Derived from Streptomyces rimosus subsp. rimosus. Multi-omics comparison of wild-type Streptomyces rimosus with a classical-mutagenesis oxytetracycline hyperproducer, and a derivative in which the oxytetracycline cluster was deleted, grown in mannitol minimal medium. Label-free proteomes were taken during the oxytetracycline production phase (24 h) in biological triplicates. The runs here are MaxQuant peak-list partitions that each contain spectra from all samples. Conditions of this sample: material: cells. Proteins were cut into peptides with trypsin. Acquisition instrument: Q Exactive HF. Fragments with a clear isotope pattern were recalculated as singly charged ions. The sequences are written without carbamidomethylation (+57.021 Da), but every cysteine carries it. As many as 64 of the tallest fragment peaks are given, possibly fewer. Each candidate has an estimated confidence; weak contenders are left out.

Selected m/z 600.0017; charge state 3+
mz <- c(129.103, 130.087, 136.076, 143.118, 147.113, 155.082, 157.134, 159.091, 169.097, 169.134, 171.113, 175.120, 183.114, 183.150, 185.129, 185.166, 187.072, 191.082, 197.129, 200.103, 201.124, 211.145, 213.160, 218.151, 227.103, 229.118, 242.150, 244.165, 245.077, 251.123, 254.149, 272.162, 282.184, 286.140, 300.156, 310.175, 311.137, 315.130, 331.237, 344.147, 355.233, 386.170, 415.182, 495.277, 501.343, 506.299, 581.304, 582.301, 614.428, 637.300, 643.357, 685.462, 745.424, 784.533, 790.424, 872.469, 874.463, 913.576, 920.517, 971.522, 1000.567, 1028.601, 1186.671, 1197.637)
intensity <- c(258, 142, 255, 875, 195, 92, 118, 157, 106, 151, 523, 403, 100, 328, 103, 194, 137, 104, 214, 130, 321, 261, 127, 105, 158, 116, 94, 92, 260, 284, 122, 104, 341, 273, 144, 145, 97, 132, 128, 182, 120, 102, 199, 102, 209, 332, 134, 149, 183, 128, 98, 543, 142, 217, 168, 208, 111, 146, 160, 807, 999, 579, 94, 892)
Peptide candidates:
  IGEQALSVPLFHPVYK | 0.99
Calculated mass: 1796.9825 Da
Precursor mass error: +0.4 ppm
Explained intensity: 31%
Source protein: Glutathione-binding protein GsiB (gsiB, A0ABY3Z012)
Location: 534-549
Organism: Streptomyces rimosus
Precursor neutral mass: 1796.983 Da
Peaks accounted for: y1-H2O at 129.103; y1-NH3 at 130.087; Y immonium at 136.076; a2 at 143.118; y1 at 147.113; b2 at 171.113; a3 at 272.162; b3 at 300.156; y2 at 310.175; internal-GEQ at 315.130; internal-GEQA at 386.170; y4 at 506.299; y5 at 643.357; y6 at 790.424; y8 at 1000.567; y10 at 1186.671